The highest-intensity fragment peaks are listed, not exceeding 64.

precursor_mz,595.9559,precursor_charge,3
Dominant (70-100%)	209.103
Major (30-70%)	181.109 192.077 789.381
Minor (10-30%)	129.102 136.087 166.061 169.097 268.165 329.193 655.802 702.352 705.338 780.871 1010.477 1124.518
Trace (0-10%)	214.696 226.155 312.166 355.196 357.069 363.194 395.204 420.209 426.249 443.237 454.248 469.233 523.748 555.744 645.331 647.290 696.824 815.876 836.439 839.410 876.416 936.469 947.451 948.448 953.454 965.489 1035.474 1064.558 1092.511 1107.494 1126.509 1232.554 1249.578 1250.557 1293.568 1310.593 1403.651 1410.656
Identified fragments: int. PA = 169.097; a2 = 181.109; b2 = 209.103; int. PAV = 268.165; y3-NH3 = 312.166; y3 = 329.193; y8++ = 420.209; y4 = 443.237; y6 = 645.331; y12-NH3++ = 647.290; y12++ = 655.802; y13-NH3++ = 696.824; y7 = 702.352; y13++ = 705.338; y15-NH3++ = 780.871; y15++ = 789.381; y8 = 839.410; b9 = 947.451; b9 13C = 948.448; y9 = 953.454; y10 = 1010.477; y11-NH3 = 1107.494; y11 = 1124.518; y12-NH3 = 1293.568; y12 = 1310.593
Sequences that fit:
* AHPAVWNGNHGTTNPGR (99%)
Mods: none | Chemical formula: C76H112N28O23 | Precursor mass error: +0.2 ppm | Explained intensity: 70% | Bonds covered: 11 of 16 | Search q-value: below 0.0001 | Protein match: Chromatin remodeling regulator CECR2 (Cecr2, E9Q2Z1) | Taxon: Mus musculus | Order not shown by the fragments: A1-H2, P3-A4, P15-R17

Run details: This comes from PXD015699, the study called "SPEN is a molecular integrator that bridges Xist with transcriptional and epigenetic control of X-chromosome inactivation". The origin of the sample is Mus musculus. Experimental condition: material: nuclear extract; extract: GFP-trap immunoprecipitate. The digestion used trypsin. Spectra were acquired by HCD fragmentation; the instrument was Q Exactive HF-X.